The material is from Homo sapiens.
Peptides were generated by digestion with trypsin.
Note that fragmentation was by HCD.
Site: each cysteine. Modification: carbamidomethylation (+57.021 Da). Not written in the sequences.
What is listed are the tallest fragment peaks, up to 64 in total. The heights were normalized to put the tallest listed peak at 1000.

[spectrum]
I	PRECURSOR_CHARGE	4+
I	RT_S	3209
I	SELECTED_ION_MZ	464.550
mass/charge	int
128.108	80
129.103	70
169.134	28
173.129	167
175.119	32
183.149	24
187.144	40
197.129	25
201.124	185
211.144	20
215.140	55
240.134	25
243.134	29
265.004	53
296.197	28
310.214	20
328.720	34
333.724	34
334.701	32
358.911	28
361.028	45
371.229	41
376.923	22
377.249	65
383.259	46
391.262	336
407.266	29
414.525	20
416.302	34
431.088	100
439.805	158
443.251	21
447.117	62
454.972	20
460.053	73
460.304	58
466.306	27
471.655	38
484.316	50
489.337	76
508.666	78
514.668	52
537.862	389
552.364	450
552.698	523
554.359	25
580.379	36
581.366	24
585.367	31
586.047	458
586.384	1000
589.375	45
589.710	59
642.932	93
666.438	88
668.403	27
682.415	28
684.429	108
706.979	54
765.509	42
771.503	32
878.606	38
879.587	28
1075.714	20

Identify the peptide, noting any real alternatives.
VTLEKLPPVLVLHLKR
Certainty: 0.90
Alternatives: none found

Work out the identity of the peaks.
169.134,internal PV-CO
173.129,a2
175.119,y1
183.149,internal LP-CO
187.144,internal TL-CO
197.129,internal PV
201.124,b2
211.144,internal LP
215.140,internal TL
243.134,internal LE
296.197,b3-H2O
310.214,internal PVL
333.724,y5++
358.911,y9+++
371.229,internal LEK
383.259,y6++
391.262,y10+++
407.266,internal LPPV
414.525,y14++++
416.302,y3
439.805,y7++
443.251,b4
460.053,precursor-H2O++++
460.304,precursor-H2O++++ M+1
471.655,y12+++
484.316,internal LEKL
489.337,y8++
514.668,y13+++
537.862,y9++
552.364,y14+++
552.698,y14+++ M+1
586.047,y15+++
586.384,y10++
642.932,y11++
666.438,y5
684.429,b6
706.979,y12++
765.509,y6
771.503,y13++